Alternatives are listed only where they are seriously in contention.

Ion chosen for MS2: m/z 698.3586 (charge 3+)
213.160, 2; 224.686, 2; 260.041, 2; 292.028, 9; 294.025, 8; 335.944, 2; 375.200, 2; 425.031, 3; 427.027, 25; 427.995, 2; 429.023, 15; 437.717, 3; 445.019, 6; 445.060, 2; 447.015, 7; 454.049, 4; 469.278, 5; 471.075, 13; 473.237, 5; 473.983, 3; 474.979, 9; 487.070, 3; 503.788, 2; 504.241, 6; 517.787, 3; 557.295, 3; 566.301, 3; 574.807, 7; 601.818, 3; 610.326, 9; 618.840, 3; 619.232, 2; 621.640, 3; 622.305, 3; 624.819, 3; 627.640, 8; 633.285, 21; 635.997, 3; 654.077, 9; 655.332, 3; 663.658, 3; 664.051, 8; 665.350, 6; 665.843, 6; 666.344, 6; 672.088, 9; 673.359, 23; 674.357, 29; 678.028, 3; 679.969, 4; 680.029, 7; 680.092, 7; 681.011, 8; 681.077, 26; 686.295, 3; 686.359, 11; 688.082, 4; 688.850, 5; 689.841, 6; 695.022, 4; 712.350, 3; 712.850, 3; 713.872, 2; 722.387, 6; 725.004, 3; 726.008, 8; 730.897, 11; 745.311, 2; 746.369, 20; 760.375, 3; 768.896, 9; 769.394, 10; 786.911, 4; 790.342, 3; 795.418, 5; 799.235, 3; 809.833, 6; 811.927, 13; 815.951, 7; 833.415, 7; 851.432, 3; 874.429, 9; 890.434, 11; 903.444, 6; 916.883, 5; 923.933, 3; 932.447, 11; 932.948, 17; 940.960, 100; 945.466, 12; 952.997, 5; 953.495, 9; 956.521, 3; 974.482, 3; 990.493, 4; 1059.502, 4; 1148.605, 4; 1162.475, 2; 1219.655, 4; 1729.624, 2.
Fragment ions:
y3 +NNK: 375.200
y4 +E: 504.241
y5 +E: 633.285
y6 +L: 746.369
y7 +Q: 874.429
y7++: 437.717
y8 +A: 945.466
y8++: 473.237
y9 +N: 1059.502
y11++ +HL: 655.332
y12++ +N: 712.350
y13++ +L: 768.896
y14++ +E: 833.415
y15++ +N: 890.434
y16++ +T: 940.960
y16+++: 627.640
y17++ +V: 990.493
b2 +LV: 213.160
b5 +TNE: 557.295
b9++: 517.787
b10 +N: 1148.605
b10++: 574.807
b11 +A: 1219.655
b11++: 610.326
b12++ +Q: 674.357
b13++ +L: 730.897
b14++ +E: 795.418
y13-NH3++: 760.375
y16-NH3++: 932.447
b11-NH3++: 601.818
b12-H2O++: 665.350
b12-NH3++: 665.843
b13-NH3++: 722.387
b14-NH3++: 786.911
b15-NH3++: 851.432
b12-NH3++ M+1: 666.344
y12++ M+1: 712.850
y13++ M+1: 769.394
y16-NH3++ M+1: 932.948
Plausible peptides:
* LVTNELNHLNAQLEENNK: 99%
Explained intensity: 51%; Backbone bonds with an ion: 14 of 17; Observed mass: 2092.054 Da; Residues whose order the peaks leave open: H8-L9, N16-K18

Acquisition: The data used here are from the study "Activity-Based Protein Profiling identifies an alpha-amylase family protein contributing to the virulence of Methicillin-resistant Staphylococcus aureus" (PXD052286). The sample is from Staphylococcus aureus. Live cells labelled with biotinylated probes (2 µM) or DMSO, lysed in RIPA, streptavidin enrichment, on-bead trypsin digestion, C18 cleanup; nanoLC C18 60 min gradient, Orbitrap Exploris 480 DDA Top20; Proteome Discoverer 2.5. Conditions of this sample: strain: USA300 JE2; material: cells; medium: tryptic soy agar with 100 mM MgCl2; time: 24 h growth; extract: streptavidin enrichment of probe-labelled proteins. Digestion of the proteins employed trypsin. MS2 fragmentation method: CID.